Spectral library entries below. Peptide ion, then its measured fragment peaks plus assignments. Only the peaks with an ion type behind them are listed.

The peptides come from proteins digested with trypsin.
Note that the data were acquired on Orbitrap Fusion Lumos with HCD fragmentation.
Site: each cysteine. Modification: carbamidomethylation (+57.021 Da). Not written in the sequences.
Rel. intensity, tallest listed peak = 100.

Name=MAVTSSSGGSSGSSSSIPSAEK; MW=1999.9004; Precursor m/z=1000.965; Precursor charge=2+
mz	norm. int.	ion
276.156	4	y2
302.154	4	b3
403.202	5	b4
531.278	100	y5
559.255	3	b6-H2O
644.364	5	y6
731.394	4	y7
850.387	10	y19++
865.374	4	b10
899.921	5	y20++
905.460	4	y9
991.955	12	parent-H2O++
1049.511	8	y11
1136.544	8	y12
1223.570	6	y13
1280.600	7	y14
1320.599	4	y15-NH3
1337.621	13	y15
1424.648	11	y16
1452.628	28	b17-H2O
1470.638	38	b17
1511.686	9	y17
1598.718	7	y18
1699.769	4	y19
Posterior probability: 99%

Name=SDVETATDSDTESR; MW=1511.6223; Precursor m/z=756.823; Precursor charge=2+
mz	norm. int.	ion
175.119	11	y1
203.067	30	b2
262.152	26	y2
284.125	11	b3-H2O
302.136	29	b3
492.241	43	y4
694.300	61	y6
809.327	52	y7
910.377	67	y8
981.412	59	y9
1064.448	18	y10-H2O
1082.462	100	y10
1193.500	22	y11-H2O
1211.499	37	y11
Posterior probability: 99%

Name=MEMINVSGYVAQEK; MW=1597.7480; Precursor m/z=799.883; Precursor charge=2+
mz	norm. int.	ion
129.103	10	y1-H2O
130.087	4	y1-NH3
136.076	17	immonium Y
147.113	6	y1
186.124	6	internal-NV-CO
200.103	4	internal-AQ
214.119	8	internal-NV
217.137	14	internal-MI-CO
228.135	9	internal-IN
233.096	29	a2
245.133	4	internal-MI
258.109	4	internal-QE
258.145	9	y2-H2O
261.091	100	b2
276.156	7	y2
308.125	8	internal-SGY
329.147	4	internal-AQE
359.175	9	internal-MIN
386.204	8	y3-H2O
387.186	10	y3-NH3
392.131	30	b3
404.215	9	y3
407.193	7	internal-VSGY
475.252	30	y4
574.321	13	y5
737.386	5	y6
794.406	15	y7
881.438	42	y8
980.507	13	y9
1077.526	5	y10-NH3
1094.548	24	y10
1207.637	8	y11
1338.678	4	y12
Posterior probability: 99%

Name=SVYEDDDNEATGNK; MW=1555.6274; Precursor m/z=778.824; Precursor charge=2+
mz	norm. int.	ion
129.103	19	y1-H2O
136.076	100	immonium Y
147.113	8	y1
159.113	81	a2
187.108	26	b2
261.156	7	y2
265.119	33	internal-YE-CO
293.114	23	internal-YE
315.130	6	internal-NEA
318.178	26	y3
350.173	8	b3
408.143	7	internal-YED
419.226	27	y4
490.263	28	y5
619.307	8	y6
733.349	17	y7
848.377	13	y8
963.403	27	y9
1060.425	5	y10-H2O
1061.413	7	y10-NH3
1078.429	43	y10
1189.458	10	y11-H2O
1207.470	30	y11
1370.534	18	y12
Posterior probability: 99%

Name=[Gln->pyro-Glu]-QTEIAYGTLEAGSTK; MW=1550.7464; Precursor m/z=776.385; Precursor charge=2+
mz	norm. int.	ion
129.102	12	y1-H2O
136.076	51	immonium Y
147.113	14	y1
213.088	10	b2
215.140	9	internal-TL
243.135	14	internal-EI
324.120	23	b3-H2O
335.195	17	y3
342.130	60	b3
392.216	37	y4
427.221	66	a4
455.215	87	b4
463.251	55	y5
526.252	44	b5
592.297	25	y6
705.381	25	y7
806.426	16	y8
845.440	17	y9-H2O
863.448	100	y9
1008.497	14	y10-H2O
1026.514	88	y10
1079.543	17	y11-H2O
1080.527	9	y11-NH3
1097.553	38	y11
Posterior probability: 99%